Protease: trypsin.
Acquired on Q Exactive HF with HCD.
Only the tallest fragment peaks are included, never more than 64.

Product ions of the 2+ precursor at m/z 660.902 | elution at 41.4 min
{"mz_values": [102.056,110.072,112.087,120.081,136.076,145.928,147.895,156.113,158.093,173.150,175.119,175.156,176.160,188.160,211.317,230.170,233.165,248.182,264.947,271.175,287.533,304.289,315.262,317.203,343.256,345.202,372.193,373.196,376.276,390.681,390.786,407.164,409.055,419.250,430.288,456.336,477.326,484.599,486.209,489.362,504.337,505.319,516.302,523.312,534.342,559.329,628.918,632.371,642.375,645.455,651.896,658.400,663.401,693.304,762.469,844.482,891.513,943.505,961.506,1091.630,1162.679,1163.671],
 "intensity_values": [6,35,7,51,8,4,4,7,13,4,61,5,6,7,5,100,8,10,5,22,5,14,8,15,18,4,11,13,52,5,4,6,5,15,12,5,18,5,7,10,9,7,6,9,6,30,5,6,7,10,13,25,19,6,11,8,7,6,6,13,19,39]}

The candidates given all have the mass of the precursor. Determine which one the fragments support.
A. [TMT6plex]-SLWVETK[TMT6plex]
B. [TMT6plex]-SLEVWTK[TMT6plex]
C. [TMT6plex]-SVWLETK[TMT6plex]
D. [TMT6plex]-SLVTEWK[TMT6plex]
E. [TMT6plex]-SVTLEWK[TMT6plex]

The answer is B, [TMT6plex]-SLEVWTK[TMT6plex]. Matched b and y ions stand at 6 for A, 10 for B, 4 for C, 4 for D and 2 for E.

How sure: 99%
Peaks accounted for:
imm E 102.056
whole tag 230.170
b1 317.203
y1 376.276
b2 430.288
y2 477.326
b3 559.329
precursor-H2O²⁺ 651.896
b4 658.400
y3 663.401
y4 762.469
b5 844.482
y5 891.513